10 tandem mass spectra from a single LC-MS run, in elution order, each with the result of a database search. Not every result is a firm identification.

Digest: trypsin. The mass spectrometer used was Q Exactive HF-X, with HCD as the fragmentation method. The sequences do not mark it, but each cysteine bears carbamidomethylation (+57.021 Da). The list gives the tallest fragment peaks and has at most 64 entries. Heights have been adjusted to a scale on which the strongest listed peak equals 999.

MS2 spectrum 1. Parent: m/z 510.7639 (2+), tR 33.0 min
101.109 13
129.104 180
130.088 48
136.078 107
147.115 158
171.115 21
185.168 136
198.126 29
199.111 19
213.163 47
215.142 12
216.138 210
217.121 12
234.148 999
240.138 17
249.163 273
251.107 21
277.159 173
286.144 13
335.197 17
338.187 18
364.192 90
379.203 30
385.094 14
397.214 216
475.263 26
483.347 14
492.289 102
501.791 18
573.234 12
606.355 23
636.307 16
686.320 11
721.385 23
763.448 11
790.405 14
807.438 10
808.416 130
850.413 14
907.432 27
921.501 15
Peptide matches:
  LGDVMQTEK | fairly confident
Formula: C42H73N11O16S
Intensity explained: 15%
Stretches of unproven order: M5-E8
Peaks accounted for:
129.104 → y1-H2O
147.115 → y1
130.088 → y1-NH3
907.432 → y8
171.115 → b2
636.307 → y5
850.413 → y7
286.144 → b3
101.109 → immonium K

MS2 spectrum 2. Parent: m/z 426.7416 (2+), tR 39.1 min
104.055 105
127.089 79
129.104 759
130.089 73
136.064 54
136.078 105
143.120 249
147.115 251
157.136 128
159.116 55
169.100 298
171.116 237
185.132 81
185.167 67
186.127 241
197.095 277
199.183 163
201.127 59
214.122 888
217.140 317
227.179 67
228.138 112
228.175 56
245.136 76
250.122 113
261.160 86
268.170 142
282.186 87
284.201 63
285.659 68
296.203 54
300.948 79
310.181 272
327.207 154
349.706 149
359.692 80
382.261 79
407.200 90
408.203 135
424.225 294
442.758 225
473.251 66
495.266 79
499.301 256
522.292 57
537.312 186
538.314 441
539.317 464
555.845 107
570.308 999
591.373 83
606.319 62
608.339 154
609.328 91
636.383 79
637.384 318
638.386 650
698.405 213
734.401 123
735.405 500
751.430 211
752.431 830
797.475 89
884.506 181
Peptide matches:
  MLIAYNK | fairly confident
Formula: C39H65N9O10S
Intensity explained: 17%
Stretches of unproven order: M1-L2
Peaks accounted for:
129.104 → y1-H2O
217.140 → a2
424.225 → y3
147.115 → y1
136.078 → immonium Y
104.055 → immonium M
407.200 → y3-NH3
261.160 → y2
495.266 → y4
245.136 → b2
130.089 → y1-NH3
Probably co-isolated: VAILSVKPGSGPR [z=3] - b2 171.116, b3 284.201, y5 473.251, y6 570.308, y7 698.405, y8 797.475, y9 884.506

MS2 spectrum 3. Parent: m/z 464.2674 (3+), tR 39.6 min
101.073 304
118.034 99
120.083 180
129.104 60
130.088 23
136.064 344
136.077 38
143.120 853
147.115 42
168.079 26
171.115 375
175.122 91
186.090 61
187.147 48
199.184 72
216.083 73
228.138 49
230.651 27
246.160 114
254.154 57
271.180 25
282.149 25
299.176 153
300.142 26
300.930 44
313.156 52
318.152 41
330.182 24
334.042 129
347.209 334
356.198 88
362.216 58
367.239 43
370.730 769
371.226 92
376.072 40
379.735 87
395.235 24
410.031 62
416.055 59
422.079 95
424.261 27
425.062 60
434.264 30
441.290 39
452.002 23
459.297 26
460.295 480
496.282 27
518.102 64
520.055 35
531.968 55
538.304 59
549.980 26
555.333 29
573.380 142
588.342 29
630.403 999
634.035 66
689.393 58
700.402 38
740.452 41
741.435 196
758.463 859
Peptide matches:
  KVVNNFTEALQK | fairly confident
Formula: C62H103N17O19
Intensity explained: 10%
Stretches of unproven order: K1-N4, A9-Q11
Peaks accounted for:
101.073 → immonium Q
120.083 → immonium F
129.104 → y1-H2O
538.304 → b5-NH3
689.393 → y6
147.115 → y1
441.290 → b4
555.333 → b5
588.342 → y5
424.261 → b4-NH3
459.297 → y4
130.088 → y1-NH3
Probably co-isolated: AVQGILTAR [z=2] - b2 171.115, y1 175.122, y2 246.160, b3 299.176, y3 347.209, b4 356.198, y4 460.295, y5 573.380, y6 630.403, y7 758.463

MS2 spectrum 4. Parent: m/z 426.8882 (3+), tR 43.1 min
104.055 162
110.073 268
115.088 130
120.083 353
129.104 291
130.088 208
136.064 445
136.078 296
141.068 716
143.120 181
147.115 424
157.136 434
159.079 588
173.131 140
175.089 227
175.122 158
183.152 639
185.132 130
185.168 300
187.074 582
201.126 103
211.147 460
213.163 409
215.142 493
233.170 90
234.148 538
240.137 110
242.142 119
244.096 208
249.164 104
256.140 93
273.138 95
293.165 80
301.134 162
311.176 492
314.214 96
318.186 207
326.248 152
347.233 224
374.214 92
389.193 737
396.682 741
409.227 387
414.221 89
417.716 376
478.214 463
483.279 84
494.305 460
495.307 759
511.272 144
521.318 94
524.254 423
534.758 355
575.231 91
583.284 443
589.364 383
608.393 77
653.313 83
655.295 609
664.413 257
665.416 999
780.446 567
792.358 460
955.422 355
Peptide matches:
  LPLYHMDAYR | confident
Formula: C59H87N15O15S
Intensity explained: 36%
Stretches of unproven order: A8-Y9
Peaks accounted for:
396.682 → y6^2+
389.193 → y9^3+
183.152 → a2
655.295 → y5
478.214 → y7^2+
792.358 → y6
211.147 → b2
583.284 → y9^2+
524.254 → y4
409.227 → y3
534.758 → y8^2+
955.422 → y7
136.078 → immonium Y
110.073 → immonium H
104.055 → immonium M
175.122 → y1
511.272 → int PLYH
374.214 → int PLY
414.221 → int LYH
Probably co-isolated: ADGIFLSK [z=2] - y1 147.115, b2 187.074, y2 234.148, b3 244.096, y3 347.233, y4 494.305, y6 664.413

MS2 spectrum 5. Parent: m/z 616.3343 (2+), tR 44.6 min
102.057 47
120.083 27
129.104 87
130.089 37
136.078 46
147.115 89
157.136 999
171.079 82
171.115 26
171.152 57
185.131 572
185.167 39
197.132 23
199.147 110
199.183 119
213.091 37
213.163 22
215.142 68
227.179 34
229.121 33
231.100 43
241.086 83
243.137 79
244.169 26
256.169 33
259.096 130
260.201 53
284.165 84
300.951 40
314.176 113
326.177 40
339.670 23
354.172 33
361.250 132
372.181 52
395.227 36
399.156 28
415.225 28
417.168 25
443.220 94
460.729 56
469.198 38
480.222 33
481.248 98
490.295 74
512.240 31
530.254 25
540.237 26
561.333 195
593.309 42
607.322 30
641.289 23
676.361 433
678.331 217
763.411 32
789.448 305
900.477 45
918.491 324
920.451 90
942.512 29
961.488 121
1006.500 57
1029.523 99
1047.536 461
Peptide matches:
  ALEEIDAETLK | confident
Formula: C53H90N12O21
Intensity explained: 73%
Stretches of unproven order: A1-L2
Peaks accounted for:
157.136 → a2
185.131 → b2
1047.536 → y9
676.361 → y6
918.491 → y8
789.448 → y7
561.333 → y5
361.250 → y3
259.096 → int EE
314.176 → b3
1029.523 → y9-H2O
443.220 → b4
147.115 → y1
129.104 → y1-H2O
241.086 → int EE-H2O
243.137 → int LE
490.295 → y4
215.142 → int TL
260.201 → y2
372.181 → int LEE
102.057 → immonium E
900.477 → y8-H2O
231.100 → int ET
130.089 → y1-NH3
213.091 → int ET-H2O
395.227 → y7^2+
229.121 → int ID
354.172 → int LEE-H2O
607.322 → p-H2O^2+
415.225 → a4
417.168 → int DAET
197.132 → int TL-H2O

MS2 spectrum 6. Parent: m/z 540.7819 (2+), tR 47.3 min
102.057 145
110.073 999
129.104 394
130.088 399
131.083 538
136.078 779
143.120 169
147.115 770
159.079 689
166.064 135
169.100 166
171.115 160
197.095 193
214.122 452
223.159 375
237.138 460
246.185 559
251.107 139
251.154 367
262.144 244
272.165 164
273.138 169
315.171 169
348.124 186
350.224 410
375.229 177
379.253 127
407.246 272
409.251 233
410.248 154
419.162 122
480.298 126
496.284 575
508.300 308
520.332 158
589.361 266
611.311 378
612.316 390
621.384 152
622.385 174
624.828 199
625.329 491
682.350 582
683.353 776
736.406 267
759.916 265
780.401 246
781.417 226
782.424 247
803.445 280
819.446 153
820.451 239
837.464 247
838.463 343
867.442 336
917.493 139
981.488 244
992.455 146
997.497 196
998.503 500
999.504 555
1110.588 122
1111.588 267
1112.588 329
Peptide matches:
  VNMM[Oxidation]TLLDK | fairly confident
Formula: C45H81N11O15S2
Intensity explained: 21%
Stretches of unproven order: T5-L6
Peaks accounted for:
147.115 → y1
214.122 → b2
130.088 → y1-NH3
129.104 → y1-H2O
867.442 → y7
803.445 → y7-CH4SO
736.406 → y6
589.361 → y5
981.488 → y8
262.144 → y2
197.095 → b2-NH3
375.229 → y3
917.493 → y8-CH4SO
Probably co-isolated: TGLVHISEVADSYVK [z=3] - b2 159.079, y2 246.185, b3 272.165, y3 409.251, y4 496.284, y5 611.311, b6 621.384, y6 682.350, y7 781.417, b8 837.464, y9 997.497, y10 1110.588

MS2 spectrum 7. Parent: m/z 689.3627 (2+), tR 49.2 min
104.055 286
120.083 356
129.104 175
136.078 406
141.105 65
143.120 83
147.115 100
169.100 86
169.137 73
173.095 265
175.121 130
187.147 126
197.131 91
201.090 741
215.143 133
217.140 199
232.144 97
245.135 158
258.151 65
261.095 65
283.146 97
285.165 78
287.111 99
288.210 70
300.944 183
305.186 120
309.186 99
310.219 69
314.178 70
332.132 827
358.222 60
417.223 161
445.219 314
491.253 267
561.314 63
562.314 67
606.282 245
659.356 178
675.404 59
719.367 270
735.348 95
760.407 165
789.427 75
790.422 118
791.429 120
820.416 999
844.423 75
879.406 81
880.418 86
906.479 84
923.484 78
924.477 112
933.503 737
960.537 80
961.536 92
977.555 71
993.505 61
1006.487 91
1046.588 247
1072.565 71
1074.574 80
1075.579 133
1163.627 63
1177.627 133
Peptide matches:
  AEMLITIDGESAK | confident
Formula: C58H100N14O22S
Intensity explained: 62%
Stretches of unproven order: A1-E2, G9-E10, S11-A12
Peaks accounted for:
820.416 → y8
332.132 → b3
201.090 → b2
933.503 → y9
445.219 → b4
104.055 → immonium M
719.367 → y7
491.253 → y5
173.095 → a2
1046.588 → y10
606.282 → y6
217.140 → int ML-CO
659.356 → b6
129.104 → y1-H2O
417.223 → a4
245.135 → int ML
1177.627 → y11
215.143 → int IT
187.147 → int IT-CO
305.186 → y3
147.115 → y1
197.131 → int IT-H2O
261.095 → int EM
358.222 → int MLI

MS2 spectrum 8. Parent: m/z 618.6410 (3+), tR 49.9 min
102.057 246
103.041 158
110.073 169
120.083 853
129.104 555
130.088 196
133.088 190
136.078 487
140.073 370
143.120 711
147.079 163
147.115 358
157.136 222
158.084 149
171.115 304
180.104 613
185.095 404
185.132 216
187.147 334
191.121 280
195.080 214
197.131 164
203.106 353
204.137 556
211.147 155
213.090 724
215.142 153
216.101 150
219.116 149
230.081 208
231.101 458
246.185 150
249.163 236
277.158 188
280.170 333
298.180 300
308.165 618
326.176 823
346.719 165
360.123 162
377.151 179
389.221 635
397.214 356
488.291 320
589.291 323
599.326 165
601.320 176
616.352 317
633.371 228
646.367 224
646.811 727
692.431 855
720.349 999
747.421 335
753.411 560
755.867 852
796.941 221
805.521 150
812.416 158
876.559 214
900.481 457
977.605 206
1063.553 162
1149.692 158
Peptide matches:
  ETIAFDNYFHQVGQGK | confident
Formula: C84H120N22O26
Intensity explained: 60%
Stretches of unproven order: E1-T2, D6-N7, G13-Q14
Peaks accounted for:
720.349 → y12^2+
120.083 → immonium F
755.867 → y13^2+
326.176 → b3-H2O
646.811 → y11^2+
213.090 → b2-H2O
389.221 → y4
753.411 → y7
204.137 → y2
129.104 → y1-H2O
136.078 → immonium Y
231.101 → b2
900.481 → y8
147.115 → y1
397.214 → b4-H2O
203.106 → a2
187.147 → int TI-CO
488.291 → y5
616.352 → y6
191.121 → int AF-CO
102.057 → a1
157.136 → int IA-CO
185.132 → int IA
230.081 → int DN
130.088 → y1-NH3
377.151 → int FDN
110.073 → immonium H
599.326 → y6-NH3
197.131 → int TI-H2O
1063.553 → y9
812.416 → y14^2+
215.142 → int TI
219.116 → int AF

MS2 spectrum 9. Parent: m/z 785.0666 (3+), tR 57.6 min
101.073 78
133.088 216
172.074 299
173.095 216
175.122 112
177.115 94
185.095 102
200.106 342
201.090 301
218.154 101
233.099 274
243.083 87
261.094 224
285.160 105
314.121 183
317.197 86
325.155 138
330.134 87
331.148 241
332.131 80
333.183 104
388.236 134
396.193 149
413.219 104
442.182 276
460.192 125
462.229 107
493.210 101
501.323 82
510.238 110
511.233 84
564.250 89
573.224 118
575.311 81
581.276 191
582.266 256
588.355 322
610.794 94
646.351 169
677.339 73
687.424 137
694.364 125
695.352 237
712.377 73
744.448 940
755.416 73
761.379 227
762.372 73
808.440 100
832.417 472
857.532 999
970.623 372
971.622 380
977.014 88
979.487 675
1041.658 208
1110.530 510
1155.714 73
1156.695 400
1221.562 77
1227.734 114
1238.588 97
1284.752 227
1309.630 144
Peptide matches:
  AEEASEDLYASIDLVSDKLER | tentative
Peaks accounted for:
201.090 → b2
173.095 → a2
175.122 → y1
330.134 → b3

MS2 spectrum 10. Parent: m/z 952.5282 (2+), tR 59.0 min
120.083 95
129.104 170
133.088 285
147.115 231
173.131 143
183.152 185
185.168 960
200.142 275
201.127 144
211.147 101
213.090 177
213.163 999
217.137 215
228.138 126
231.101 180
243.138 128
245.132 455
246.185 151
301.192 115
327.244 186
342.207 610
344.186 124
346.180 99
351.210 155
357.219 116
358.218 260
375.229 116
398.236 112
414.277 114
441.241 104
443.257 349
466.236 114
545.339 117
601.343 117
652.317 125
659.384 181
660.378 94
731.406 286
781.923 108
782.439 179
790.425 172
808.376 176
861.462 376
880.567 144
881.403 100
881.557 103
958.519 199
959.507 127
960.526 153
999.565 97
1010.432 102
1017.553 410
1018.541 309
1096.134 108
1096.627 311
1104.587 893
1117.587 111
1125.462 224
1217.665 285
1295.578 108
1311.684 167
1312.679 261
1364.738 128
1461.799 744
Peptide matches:
  VIETPFISGVAMNGIEVK | confident
Formula: C86H142N20O26S
Intensity explained: 69%
Stretches of unproven order: V1-I2, G14-I15
Peaks accounted for:
213.163 → b2
185.168 → a2
1104.587 → y11
1461.799 → y14
342.207 → b3
245.132 → int PF
1017.553 → y10
861.462 → y8
443.257 → b4
1096.627 → b11-H2O
731.406 → y14^2+
1217.665 → y12
358.218 → int PFI
147.115 → y1
217.137 → int PF-CO
659.384 → y6
231.101 → int ET
213.090 → int ET-H2O
790.425 → y7
129.104 → y1-H2O
960.526 → y9
246.185 → y2
201.127 → int IS
173.131 → int IS-CO
243.138 → int IE
1364.738 → y13
344.186 → int IET
601.343 → int PFISGV
545.339 → y5
357.219 → y3-H2O
375.229 → y3
781.923 → y15^2+
441.241 → int IETP
346.180 → int TPF
120.083 → immonium F
Probably co-isolated: NLCEKYPIVSIEDGLDENDWDGFK [z=3] - b2 228.138, y3 351.210, y4 466.236, y5 652.317, b6 808.376, y8 1010.432, b9 1117.587, y9 1125.462, y11 1295.578